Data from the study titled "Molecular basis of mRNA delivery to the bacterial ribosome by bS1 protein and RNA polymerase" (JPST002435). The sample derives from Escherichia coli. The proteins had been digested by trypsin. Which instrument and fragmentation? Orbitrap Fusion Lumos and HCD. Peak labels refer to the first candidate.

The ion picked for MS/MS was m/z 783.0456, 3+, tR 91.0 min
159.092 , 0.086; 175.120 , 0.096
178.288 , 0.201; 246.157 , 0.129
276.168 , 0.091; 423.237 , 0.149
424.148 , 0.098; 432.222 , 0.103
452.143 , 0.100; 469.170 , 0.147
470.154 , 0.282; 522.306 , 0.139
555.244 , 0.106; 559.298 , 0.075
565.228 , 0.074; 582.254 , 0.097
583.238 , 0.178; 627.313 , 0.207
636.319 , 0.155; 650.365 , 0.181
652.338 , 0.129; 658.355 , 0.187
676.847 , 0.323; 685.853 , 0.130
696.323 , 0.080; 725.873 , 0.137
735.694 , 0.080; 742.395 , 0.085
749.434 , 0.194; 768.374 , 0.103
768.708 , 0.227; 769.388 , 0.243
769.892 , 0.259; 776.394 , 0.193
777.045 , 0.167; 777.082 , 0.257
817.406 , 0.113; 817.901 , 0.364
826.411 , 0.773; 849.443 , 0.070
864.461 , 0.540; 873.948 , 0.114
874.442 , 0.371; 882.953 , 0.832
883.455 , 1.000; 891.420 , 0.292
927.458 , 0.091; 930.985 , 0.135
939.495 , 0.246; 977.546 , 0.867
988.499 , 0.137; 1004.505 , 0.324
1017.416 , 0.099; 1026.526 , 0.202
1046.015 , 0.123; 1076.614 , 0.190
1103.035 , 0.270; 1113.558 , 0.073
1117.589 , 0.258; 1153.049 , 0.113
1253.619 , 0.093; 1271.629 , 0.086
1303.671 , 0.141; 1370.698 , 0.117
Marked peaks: no assignments
Match: unassigned
Observed mass: 2346.115 Da